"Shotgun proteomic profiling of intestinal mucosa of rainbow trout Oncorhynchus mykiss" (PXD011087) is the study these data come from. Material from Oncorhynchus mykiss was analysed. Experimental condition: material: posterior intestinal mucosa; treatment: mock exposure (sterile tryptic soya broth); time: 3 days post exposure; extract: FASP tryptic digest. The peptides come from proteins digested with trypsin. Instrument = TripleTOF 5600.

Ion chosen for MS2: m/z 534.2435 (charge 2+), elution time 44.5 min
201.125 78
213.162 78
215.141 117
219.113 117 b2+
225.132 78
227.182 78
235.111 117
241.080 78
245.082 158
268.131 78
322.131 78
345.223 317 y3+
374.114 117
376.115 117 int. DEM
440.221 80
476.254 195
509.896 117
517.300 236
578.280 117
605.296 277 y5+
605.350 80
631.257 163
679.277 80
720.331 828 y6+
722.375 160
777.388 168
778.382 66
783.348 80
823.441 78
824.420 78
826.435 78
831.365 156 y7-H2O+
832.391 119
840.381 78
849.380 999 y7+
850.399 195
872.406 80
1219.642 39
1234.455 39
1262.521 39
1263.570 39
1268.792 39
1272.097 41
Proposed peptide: AFEDEMIGR
Confidence: 0.99
Modified residues: none | Error: -2.7 ppm | Intensity explained: 44% | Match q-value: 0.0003 | Precursor neutral mass: 1066.472 Da